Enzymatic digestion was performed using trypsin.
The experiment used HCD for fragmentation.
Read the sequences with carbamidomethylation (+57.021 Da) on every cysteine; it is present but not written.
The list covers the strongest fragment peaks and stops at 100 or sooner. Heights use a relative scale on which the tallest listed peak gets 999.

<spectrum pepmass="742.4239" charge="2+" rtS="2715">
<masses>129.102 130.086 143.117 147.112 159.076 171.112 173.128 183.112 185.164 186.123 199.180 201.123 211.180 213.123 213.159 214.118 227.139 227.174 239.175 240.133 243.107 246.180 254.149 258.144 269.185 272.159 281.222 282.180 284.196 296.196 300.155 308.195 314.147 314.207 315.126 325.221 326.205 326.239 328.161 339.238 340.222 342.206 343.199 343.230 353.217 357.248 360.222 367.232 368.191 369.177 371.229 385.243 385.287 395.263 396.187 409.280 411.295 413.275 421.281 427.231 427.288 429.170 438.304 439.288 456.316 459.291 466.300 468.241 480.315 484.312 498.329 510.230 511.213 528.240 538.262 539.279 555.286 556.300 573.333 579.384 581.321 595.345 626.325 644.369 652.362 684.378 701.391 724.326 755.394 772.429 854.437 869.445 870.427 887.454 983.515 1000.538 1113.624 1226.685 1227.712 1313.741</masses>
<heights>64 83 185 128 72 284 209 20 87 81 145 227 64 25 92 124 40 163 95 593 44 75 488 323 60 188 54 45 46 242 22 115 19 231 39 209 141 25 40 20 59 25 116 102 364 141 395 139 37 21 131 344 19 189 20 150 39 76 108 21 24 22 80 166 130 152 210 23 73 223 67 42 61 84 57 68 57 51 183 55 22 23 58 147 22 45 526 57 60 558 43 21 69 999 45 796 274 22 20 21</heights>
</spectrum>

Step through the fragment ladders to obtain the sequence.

At charge 2+, a precursor m/z of 742.4239 gives a neutral mass of 1482.833 Da.

We read the y series from the C-terminus, starting from water plus a proton (19.018):
y1 147.112: +128.094 = K
y2 246.180: +99.068 = V
y3 360.222: +114.042 = N
y4 459.291: +99.069 = V
y5 573.333: +114.042 = N
y6 644.369: +71.036 = A
y7 701.391: +57.022 = G
y8 772.429: +71.038 = A
y9 887.454: +115.025 = D
y10 1000.538: +113.084 = L/I
y11 1113.624: +113.086 = L/I
y13 1313.741: +200.117 = a gap that could be L/I + S, or T + V
Final y -> MH+: 170.10 = a gap that could be A + V, or G + L/I

The b series is read from the N-terminus and starts from a proton (1.007):
b2 171.112: +170.105 = a gap that could be A + V, or G + L/I
b3 258.144: +87.032 = S
b4 371.229: +113.085 = L/I
b5 484.312: +113.083 = L/I

Combined: {170.105}SLLLDAGANVNVK. These steps give only the mass of each gap. Leu and Ile weigh the same, so both are written L.

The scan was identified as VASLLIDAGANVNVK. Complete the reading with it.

- VA: calculated 170.106, observed 170.105
Calculated mass 1482.841 Da; observed 1482.833 Da.

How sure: almost certain
Explained peaks: 147.112 is y1 | 246.180 is y2 | 360.222 is y3 | 459.291 is y4 | 573.333 is y5 | 644.369 is y6 | 701.391 is y7 | 772.429 is y8 | 887.454 is y9 | 1000.538 is y10 | 1113.624 is y11 | 1313.741 is y13 | 171.112 is b2 | 258.144 is b3 | 371.229 is b4 | 484.312 is b5 | 129.102 is y1-H2O | 130.086 is y1-NH3 | 343.199 is y3-NH3 | 869.445 is y9-H2O | 870.427 is y9-NH3 | 983.515 is y10-NH3 | 240.133 is b3-H2O | 353.217 is b4-H2O | 466.300 is b5-H2O | 579.384 is b6-H2O | 143.117 is a2 | 343.230 is a4 | 456.316 is a5 | 159.076 is AS internal | 173.128 is SL-CO internal | 183.112 is SL-H2O internal | 186.123 is NV-CO internal | 199.180 is LL-CO internal | 201.123 is SL internal | 214.118 is NV internal | 227.174 is LL internal | 243.107 is GAN internal | 254.149 is ASL-H2O internal | 272.159 is ASL internal | 296.196 is SLL-H2O internal | 300.155 is IDA internal | 314.147 is AGAN internal | 314.207 is SLL internal | 315.126 is DAGA internal | 328.161 is NVN internal | 385.243 is ASLL internal | 427.231 is NVNV internal | 427.288 is SLLI internal